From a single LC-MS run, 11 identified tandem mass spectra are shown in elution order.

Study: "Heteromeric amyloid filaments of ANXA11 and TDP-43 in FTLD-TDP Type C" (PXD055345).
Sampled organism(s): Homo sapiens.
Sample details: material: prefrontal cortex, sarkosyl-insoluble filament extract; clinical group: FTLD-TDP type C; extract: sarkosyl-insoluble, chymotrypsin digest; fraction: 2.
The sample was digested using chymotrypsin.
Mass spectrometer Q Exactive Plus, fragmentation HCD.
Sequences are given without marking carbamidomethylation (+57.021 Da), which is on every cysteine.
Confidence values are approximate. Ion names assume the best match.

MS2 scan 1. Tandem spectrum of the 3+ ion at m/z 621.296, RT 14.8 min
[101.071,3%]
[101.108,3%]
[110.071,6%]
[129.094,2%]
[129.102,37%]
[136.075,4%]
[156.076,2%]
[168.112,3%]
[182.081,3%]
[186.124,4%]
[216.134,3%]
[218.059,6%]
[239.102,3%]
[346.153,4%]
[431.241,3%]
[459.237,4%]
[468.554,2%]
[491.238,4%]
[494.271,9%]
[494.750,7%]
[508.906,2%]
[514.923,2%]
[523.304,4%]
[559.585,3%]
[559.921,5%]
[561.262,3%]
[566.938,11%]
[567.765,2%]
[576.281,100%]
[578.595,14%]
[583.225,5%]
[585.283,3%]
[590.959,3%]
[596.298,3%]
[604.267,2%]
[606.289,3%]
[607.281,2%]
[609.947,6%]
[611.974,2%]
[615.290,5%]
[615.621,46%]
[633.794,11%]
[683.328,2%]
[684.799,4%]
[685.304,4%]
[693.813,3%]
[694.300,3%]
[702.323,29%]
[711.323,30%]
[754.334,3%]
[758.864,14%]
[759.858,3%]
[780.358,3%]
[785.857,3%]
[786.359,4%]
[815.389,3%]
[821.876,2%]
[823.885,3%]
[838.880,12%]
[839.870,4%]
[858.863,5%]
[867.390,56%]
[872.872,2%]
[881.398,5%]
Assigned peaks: 101.108 (a(1)) | 110.071 (imm H) | 136.075 (imm Y) | 168.112 (b(2)-H2O) | 182.081 (y(1)) | 186.124 (b(2)) | 218.059 (GC internal) | 239.102 (y(2)) | 346.153 (b(3)) | 431.241 (a(4)) | 459.237 (b(4)) | 491.238 (b(8)^2) | 494.271 (y(4)) | 559.585 (y(14)^3) | 559.921 (y(14)^3 iso1) | 561.262 (b(10)-H2O^2) | 567.765 (y(10)-NH3^2) | 576.281 (y(10)^2) | 578.595 (y(15)^3) | 596.298 (b(5)) | 615.290 (precursor-H2O^3) | 615.621 (precursor-NH3^3) | 633.794 (y(11)^2) | 683.328 (a(6)) | 684.799 (b(12)^2) | 685.304 (b(12)^2 iso1) | 693.813 (y(12)-NH3^2) | 694.300 (b(6)-NH3) | 702.323 (y(12)^2) | 711.323 (b(6)) | 758.864 (y(13)^2) | 780.358 (y(7)) | 838.880 (y(14)^2) | 867.390 (y(15)^2)
Suggested sequence: KGCIHDNRTGNDRVGY
Match confidence: very strong, 99%

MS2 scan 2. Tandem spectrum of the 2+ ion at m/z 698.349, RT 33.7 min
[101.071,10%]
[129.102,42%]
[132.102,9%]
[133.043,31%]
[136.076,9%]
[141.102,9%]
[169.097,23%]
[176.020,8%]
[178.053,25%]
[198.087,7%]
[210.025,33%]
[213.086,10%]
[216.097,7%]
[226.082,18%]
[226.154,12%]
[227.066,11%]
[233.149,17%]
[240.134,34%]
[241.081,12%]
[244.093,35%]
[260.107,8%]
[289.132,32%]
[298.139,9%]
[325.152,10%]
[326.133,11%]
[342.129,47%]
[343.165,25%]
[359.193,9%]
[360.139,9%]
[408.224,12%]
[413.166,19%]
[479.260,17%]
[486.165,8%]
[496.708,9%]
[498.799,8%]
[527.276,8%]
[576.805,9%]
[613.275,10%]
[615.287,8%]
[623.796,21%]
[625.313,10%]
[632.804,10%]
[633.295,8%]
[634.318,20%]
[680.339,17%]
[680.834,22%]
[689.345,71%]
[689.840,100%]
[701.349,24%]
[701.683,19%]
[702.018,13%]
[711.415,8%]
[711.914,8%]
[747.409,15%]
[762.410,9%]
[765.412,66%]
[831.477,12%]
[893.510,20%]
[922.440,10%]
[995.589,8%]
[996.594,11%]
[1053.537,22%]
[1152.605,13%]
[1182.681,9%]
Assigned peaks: 101.071 (a(1)) | 132.102 (y(1)) | 133.043 (imm C(cam)) | 136.076 (imm Y) | 216.097 (a(2)) | 226.082 (b(2)-H2O) | 226.154 (KP internal) | 227.066 (b(2)-NH3) | 233.149 (y(2)) | 244.093 (b(2)) | 260.107 (VC internal) | 289.132 (CK internal) | 325.152 (b(3)-H2O) | 326.133 (b(3)-NH3) | 343.165 (b(3)) | 359.193 (y(4)-H2O) | 486.165 (b(4)-NH3) | 527.276 (y(9)^2) | 576.805 (y(10)^2) | 613.275 (b(5)-H2O) | 623.796 (b(11)-H2O^2) | 625.313 (y(11)-H2O^2) | 632.804 (b(11)^2) | 634.318 (y(11)^2) | 689.345 (precursor-H2O^2) | 689.840 (precursor-NH3^2) | 747.409 (y(7)-H2O) | 765.412 (y(7)) | 893.510 (y(8)) | 1053.537 (y(9)) | 1152.605 (y(10))
Suggested sequence: QDVCKPKYSGTL
Match confidence: very strong, 99%

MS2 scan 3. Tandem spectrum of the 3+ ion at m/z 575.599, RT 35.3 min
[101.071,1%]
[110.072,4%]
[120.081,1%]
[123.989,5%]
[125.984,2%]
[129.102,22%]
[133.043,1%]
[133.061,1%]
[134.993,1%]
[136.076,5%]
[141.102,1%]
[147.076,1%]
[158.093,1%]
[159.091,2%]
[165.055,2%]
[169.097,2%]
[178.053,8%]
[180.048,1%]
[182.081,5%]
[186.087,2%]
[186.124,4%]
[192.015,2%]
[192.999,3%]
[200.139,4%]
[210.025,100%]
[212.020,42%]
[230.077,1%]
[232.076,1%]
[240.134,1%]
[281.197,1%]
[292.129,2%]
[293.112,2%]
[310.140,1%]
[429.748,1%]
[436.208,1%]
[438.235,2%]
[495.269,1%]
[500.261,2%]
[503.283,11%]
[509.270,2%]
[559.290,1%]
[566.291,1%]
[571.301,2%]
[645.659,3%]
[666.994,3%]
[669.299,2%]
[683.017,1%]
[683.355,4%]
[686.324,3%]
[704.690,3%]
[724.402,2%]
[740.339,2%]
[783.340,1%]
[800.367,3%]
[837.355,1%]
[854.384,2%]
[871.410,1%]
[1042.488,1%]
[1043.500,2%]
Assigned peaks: 101.071 (imm Q) | 133.043 (imm C(cam)) | 136.076 (imm Y) | 159.091 (imm W) | 182.081 (y(1)) | 292.129 (y(2)-H2O) | 293.112 (y(2)-NH3) | 310.140 (y(2)) | 436.208 (b(8)^2) | 438.235 (y(3)) | 500.261 (b(4)) | 509.270 (y(4)) | 571.301 (b(5)) | 669.299 (y(5)) | 686.324 (b(6)) | 740.339 (y(6)) | 783.340 (b(7)-NH3) | 800.367 (b(7)) | 837.355 (y(7)-NH3) | 854.384 (y(7)) | 871.410 (b(8))
Suggested sequence: KNAWADNANACAKQY
Match confidence: strong, 90%

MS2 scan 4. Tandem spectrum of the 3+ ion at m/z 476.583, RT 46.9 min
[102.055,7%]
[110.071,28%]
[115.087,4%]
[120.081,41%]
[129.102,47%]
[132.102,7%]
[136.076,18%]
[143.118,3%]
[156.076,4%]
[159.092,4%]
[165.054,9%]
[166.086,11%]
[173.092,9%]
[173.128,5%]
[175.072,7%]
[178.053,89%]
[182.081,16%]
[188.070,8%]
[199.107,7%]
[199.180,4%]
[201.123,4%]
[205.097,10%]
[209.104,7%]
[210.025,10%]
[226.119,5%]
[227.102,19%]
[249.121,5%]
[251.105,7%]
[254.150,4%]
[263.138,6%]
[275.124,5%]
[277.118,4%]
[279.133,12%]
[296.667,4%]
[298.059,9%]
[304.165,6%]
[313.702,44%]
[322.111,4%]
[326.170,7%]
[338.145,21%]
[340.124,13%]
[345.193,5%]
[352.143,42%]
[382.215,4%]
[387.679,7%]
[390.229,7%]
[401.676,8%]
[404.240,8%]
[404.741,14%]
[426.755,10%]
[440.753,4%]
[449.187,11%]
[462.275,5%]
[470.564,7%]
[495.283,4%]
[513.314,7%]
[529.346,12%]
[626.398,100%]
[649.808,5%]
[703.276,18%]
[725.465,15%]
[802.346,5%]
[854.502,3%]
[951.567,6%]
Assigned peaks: 102.055 (imm E) | 110.071 (imm H) | 132.102 (y(1)) | 175.072 (a(2)) | 313.702 (y(5)^2) | 322.111 (b(3)-H2O) | 326.170 (PEV internal) | 340.124 (b(3)) | 352.143 (b(6)^2) | 401.676 (b(7)^2) | 529.346 (y(4)) | 626.398 (y(5)) | 703.276 (b(6)) | 725.465 (y(6)) | 802.346 (b(7)) | 854.502 (y(7)) | 951.567 (y(8))
Suggested sequence: DSHHPEVPQRIL
Match confidence: very strong, 99%

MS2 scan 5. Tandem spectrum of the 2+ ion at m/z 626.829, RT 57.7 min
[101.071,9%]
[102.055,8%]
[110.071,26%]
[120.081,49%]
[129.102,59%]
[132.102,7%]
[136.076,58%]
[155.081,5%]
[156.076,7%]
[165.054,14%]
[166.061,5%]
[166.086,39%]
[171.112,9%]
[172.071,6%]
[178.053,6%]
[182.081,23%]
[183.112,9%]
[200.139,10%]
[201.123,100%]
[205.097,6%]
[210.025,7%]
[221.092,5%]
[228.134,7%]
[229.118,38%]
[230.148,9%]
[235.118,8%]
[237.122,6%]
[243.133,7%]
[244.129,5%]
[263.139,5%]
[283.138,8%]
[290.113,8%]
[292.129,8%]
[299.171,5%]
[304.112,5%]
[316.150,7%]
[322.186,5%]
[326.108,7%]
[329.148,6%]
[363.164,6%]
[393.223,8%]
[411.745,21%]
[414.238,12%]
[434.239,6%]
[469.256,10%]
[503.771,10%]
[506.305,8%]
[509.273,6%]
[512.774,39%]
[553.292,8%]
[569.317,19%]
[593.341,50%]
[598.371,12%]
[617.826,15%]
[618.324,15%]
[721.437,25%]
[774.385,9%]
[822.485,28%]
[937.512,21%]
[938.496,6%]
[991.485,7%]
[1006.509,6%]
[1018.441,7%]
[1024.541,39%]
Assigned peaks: 120.081 (imm F) | 166.086 (y(1)) | 201.123 (a(2)) | 229.118 (b(2)) | 230.148 (TK internal) | 237.122 (y(2)) | 304.112 (SDT internal) | 316.150 (b(3)) | 393.223 (y(3)) | 411.745 (y(7)^2) | 469.256 (y(8)^2) | 503.771 (y(9)-H2O^2) | 506.305 (y(4)) | 512.774 (y(9)^2) | 569.317 (y(10)^2) | 593.341 (y(5)) | 617.826 (precursor-H2O^2) | 618.324 (precursor-NH3^2) | 721.437 (y(6)) | 822.485 (y(7)) | 937.512 (y(8)) | 1024.541 (y(9))
Suggested sequence: DLSDTKSIRAF
Match confidence: very strong, 99%

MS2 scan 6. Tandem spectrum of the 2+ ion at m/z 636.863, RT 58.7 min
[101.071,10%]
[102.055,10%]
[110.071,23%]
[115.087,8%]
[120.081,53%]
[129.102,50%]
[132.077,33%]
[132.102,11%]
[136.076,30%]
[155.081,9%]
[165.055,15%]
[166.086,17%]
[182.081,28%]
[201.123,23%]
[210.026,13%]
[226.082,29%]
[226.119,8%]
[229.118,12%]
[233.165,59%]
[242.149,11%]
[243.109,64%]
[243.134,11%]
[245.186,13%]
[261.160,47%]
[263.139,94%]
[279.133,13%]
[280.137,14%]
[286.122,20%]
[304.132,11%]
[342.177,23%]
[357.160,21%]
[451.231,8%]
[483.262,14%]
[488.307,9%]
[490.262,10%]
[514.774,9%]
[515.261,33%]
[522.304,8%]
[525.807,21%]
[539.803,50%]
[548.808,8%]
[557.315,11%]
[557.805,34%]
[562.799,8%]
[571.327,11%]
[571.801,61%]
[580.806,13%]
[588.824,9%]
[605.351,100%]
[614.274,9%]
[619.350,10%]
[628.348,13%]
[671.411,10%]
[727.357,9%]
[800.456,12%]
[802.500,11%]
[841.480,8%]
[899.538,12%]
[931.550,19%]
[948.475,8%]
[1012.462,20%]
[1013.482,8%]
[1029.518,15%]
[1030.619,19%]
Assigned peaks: 101.071 (imm Q) | 102.055 (imm E) | 132.102 (y(1)) | 226.082 (b(2)-NH3) | 243.109 (b(2)) | 245.186 (y(2)) | 342.177 (b(3)) | 488.307 (y(4)) | 514.774 (b(9)^2) | 562.799 (b(10)-NH3^2) | 571.327 (y(10)-NH3^2) | 628.348 (precursor-NH3^2) | 802.500 (y(7)) | 931.550 (y(8)) | 1030.619 (y(9))
Suggested sequence: NQVESKVKDIL
Match confidence: very strong, 99%

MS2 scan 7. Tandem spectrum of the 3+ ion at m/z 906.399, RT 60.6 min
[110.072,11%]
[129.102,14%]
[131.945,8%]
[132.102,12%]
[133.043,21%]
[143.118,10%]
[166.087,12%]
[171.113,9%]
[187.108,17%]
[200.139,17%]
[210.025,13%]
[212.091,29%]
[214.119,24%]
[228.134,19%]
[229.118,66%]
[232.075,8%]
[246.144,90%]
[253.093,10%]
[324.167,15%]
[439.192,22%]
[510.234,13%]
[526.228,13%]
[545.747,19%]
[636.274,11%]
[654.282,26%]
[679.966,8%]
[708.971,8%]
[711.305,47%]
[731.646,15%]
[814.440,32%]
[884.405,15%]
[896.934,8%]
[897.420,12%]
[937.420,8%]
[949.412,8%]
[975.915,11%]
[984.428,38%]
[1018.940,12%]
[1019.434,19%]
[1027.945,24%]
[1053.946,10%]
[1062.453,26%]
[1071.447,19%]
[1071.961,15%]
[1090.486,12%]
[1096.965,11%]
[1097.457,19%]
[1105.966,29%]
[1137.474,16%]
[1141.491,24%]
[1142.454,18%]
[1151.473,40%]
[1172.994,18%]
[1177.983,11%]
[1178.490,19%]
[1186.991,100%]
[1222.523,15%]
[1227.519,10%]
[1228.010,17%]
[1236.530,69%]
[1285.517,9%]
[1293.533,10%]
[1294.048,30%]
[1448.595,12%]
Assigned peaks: 110.072 (imm H) | 132.102 (y(1)) | 133.043 (imm C(cam)) | 143.118 (AV-CO internal) | 171.113 (AV internal) | 187.108 (b(2)) | 214.119 (VN internal) | 228.134 (y(2)-H2O) | 229.118 (y(2)-NH3) | 232.075 (CA internal) | 246.144 (y(2)) | 253.093 (HD internal) | 324.167 (b(3)) | 439.192 (b(4)) | 510.234 (b(10)^2) | 526.228 (b(5)) | 545.747 (b(11)^2) | 636.274 (b(6)-H2O) | 654.282 (b(6)) | 711.305 (b(7)) | 975.915 (b(18)-NH3^2) | 984.428 (b(18)^2) | 1018.940 (b(19)-H2O^2) | 1019.434 (b(19)-H2O^2 iso1) | 1027.945 (b(19)^2) | 1062.453 (b(20)-H2O^2) | 1071.447 (b(20)^2) | 1090.486 (b(11)) | 1142.454 (b(21)-H2O^2) | 1151.473 (b(21)^2) | 1177.983 (b(22)-H2O^2) | 1178.490 (b(22)-NH3^2) | 1186.991 (b(22)^2) | 1227.519 (b(23)-H2O^2) | 1228.010 (b(23)-NH3^2) | 1236.530 (b(23)^2) | 1293.533 (b(24)^2) | 1448.595 (b(14))
Suggested sequence: SVHDSQGPPNANEDYREASSCAVNL
Match confidence: very strong, 99%

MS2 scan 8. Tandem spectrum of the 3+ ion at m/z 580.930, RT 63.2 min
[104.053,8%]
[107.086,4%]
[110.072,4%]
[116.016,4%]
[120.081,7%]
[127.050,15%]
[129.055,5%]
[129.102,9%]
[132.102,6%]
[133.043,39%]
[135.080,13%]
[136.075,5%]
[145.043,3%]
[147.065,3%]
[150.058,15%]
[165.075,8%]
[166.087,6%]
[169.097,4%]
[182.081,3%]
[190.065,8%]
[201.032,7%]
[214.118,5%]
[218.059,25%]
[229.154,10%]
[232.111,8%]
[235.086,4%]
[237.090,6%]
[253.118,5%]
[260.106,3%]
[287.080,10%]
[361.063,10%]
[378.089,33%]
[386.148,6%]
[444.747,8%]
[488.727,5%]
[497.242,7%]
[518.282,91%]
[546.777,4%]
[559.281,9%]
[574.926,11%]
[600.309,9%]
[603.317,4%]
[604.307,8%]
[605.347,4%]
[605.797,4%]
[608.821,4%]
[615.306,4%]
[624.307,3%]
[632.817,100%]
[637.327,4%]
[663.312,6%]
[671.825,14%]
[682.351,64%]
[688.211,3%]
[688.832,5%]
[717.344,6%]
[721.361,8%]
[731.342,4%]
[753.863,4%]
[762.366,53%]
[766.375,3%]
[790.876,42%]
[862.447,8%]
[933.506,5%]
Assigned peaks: 120.081 (imm F) | 133.043 (a(1)) | 166.087 (y(1)) | 190.065 (a(2)) | 214.118 (VGG internal) | 218.059 (b(2)) | 232.111 (CV-CO internal) | 253.118 (y(2)) | 260.106 (CV internal) | 378.089 (b(3)) | 518.282 (y(8)^2) | 574.926 (precursor-H2O^3) | 604.307 (y(10)^2) | 624.307 (y(11)-NH3^2) | 632.817 (y(11)^2) | 637.327 (y(5)) | 682.351 (y(12)^2) | 688.211 (b(7)-H2O) | 762.366 (y(13)^2) | 766.375 (y(6)) | 790.876 (y(14)^2)
Suggested sequence: CGCVGGDLREERVSF
Match confidence: very strong, 99%

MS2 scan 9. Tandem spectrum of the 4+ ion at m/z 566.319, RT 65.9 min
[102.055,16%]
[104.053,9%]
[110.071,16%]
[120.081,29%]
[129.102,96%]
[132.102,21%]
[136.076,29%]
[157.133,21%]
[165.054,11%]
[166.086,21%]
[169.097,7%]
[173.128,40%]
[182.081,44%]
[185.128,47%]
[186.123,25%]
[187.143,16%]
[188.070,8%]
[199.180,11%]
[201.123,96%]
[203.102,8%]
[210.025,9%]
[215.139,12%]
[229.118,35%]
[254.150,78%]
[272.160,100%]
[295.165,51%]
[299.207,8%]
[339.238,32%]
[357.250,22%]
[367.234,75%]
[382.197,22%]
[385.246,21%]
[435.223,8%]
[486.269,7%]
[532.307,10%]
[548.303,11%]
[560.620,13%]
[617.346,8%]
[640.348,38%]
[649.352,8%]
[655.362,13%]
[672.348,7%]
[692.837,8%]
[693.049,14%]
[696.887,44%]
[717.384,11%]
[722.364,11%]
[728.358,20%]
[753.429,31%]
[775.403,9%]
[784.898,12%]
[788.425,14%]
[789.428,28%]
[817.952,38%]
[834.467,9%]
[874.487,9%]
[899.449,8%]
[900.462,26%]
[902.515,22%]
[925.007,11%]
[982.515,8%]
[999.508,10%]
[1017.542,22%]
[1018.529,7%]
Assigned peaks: 102.055 (imm E) | 120.081 (imm F) | 166.086 (y(1)) | 169.097 (b(2)-NH3) | 186.123 (b(2)) | 299.207 (b(3)) | 486.269 (ITDR internal) | 532.307 (y(9)^2) | 640.348 (y(11)^2) | 655.362 (y(17)^3) | 693.049 (y(18)^3) | 696.887 (y(12)^2) | 753.429 (y(13)^2) | 817.952 (y(14)^2) | 874.487 (y(15)^2) | 925.007 (y(16)^2)
Suggested sequence: GKIDTIEIITDRQSGKKRGF
Match confidence: very strong, 99%

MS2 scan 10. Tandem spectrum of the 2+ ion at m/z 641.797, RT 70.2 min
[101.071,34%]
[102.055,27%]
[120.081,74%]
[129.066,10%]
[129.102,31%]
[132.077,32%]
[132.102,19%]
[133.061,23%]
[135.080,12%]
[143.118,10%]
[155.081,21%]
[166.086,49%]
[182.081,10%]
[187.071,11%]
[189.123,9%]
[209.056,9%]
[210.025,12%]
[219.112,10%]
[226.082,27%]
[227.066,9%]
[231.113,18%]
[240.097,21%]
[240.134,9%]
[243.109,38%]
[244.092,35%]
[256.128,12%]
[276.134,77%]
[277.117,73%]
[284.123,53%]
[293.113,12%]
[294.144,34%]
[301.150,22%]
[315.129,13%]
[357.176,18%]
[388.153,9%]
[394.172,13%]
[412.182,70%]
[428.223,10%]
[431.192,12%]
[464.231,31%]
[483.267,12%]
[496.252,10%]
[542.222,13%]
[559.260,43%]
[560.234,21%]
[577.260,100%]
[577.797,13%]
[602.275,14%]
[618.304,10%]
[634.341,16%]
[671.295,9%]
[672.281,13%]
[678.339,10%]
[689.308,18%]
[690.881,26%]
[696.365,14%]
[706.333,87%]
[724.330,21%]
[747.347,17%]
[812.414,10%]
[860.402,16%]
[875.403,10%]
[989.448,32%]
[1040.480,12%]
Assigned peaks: 101.071 (imm Q) | 102.055 (imm E) | 120.081 (imm F) | 155.081 (PG internal) | 166.086 (y(1)) | 187.071 (GE internal) | 226.082 (b(2)-NH3) | 243.109 (b(2)) | 276.134 (y(2)-H2O) | 277.117 (y(2)-NH3) | 284.123 (PGE internal) | 294.144 (y(2)) | 315.129 (GEQ internal) | 412.182 (PGEQ internal) | 428.223 (b(4)) | 431.192 (FPGE internal) | 464.231 (KGMF internal) | 559.260 (b(5)) | 560.234 (y(5)-NH3) | 577.260 (y(5)) | 678.339 (a(6)) | 689.308 (b(6)-NH3) | 706.333 (b(6)) | 724.330 (y(6)) | 860.402 (b(8)) | 989.448 (b(9)) | 1040.480 (y(9))
Suggested sequence: NQKGMFPGEQF
Match confidence: very strong, 99%

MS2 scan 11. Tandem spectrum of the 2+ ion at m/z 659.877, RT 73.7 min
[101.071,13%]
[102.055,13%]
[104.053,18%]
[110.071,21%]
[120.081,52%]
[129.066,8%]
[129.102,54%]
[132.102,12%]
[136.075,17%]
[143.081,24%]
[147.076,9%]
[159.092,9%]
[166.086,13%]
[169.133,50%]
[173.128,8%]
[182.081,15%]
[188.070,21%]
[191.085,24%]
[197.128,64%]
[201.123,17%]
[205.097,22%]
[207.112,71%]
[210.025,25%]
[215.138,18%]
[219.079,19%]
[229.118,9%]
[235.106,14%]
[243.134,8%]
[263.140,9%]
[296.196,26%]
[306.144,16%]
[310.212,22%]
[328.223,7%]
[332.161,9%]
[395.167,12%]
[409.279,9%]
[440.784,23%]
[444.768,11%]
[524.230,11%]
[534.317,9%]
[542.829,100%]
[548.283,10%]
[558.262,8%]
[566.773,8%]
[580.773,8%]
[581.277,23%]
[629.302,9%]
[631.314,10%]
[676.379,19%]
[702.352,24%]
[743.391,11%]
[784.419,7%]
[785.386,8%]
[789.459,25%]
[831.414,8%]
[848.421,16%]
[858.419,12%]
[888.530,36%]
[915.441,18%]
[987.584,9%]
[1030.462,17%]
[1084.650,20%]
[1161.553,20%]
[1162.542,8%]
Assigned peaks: 120.081 (imm F) | 159.092 (imm W) | 205.097 (y(1)) | 207.112 (a(2)) | 235.106 (b(2)) | 296.196 (PVV internal) | 306.144 (y(2)) | 332.161 (b(3)) | 409.279 (PVVI internal) | 444.768 (y(7)^2) | 534.317 (y(9)-NH3^2) | 542.829 (y(9)^2) | 548.283 (y(4)) | 676.379 (y(5)) | 789.459 (y(6)) | 888.530 (y(7)) | 1084.650 (y(9))
Suggested sequence: SFPVVIKNKTW
Match confidence: very strong, 99%